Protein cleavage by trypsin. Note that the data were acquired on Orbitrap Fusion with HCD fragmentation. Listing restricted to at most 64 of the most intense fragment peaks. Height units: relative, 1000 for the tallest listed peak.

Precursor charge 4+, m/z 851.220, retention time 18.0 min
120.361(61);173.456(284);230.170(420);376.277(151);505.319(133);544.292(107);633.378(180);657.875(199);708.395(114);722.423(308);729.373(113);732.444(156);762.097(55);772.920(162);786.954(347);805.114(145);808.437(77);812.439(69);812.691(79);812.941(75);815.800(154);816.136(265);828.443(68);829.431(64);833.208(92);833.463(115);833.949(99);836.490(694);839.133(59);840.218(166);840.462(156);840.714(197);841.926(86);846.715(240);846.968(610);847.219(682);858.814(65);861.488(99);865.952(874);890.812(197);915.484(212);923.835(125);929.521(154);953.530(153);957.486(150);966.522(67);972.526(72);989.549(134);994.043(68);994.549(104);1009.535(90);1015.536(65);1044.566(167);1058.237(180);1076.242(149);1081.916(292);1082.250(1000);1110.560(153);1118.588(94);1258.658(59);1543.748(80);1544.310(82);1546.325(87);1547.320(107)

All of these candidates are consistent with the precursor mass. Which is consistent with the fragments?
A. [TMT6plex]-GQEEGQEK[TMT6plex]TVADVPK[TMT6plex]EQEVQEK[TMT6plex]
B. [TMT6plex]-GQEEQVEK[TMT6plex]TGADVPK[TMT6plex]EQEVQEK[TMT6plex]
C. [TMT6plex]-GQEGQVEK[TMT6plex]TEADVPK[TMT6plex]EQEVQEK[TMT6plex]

Result: C, [TMT6plex]-GQEGQVEK[TMT6plex]TEADVPK[TMT6plex]EQEVQEK[TMT6plex]. Matches among the b and y ions: 22 for A, 22 for B and 31 for C.

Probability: 0.99
Identified fragments:
* 230.170 = whole tag
* 376.277 = y1
* 505.319 = y2
* 544.292 = b3
* 633.378 = y3
* 657.875 = b8++
* 708.395 = b9++
* 729.373 = b5
* 732.444 = y4
* 762.097 = b15+++
* 772.920 = b10++
* 786.954 = y9++
* 805.114 = b16+++
* 808.437 = b11++
* 815.800 = y15+++
* 816.136 = y15+++ isotope
* 828.443 = b6
* 836.490 = y10++
* 846.715 = precursor-H2O++++
* 846.968 = precursor-NH3++++
* 847.219 = precursor-NH3++++ isotope
* 858.814 = y16+++
* 861.488 = y5
* 865.952 = b12++
* 890.812 = b18+++
* 915.484 = b13++
* 923.835 = b19+++
* 929.521 = y12++
* 953.530 = y19+++
* 957.486 = b7
* 966.522 = b20+++
* 972.526 = y6-NH3
* 989.549 = y6
* 994.043 = y13++
* 994.549 = y13++ isotope
* 1009.535 = b21+++
* 1044.566 = y14++
* 1118.588 = y7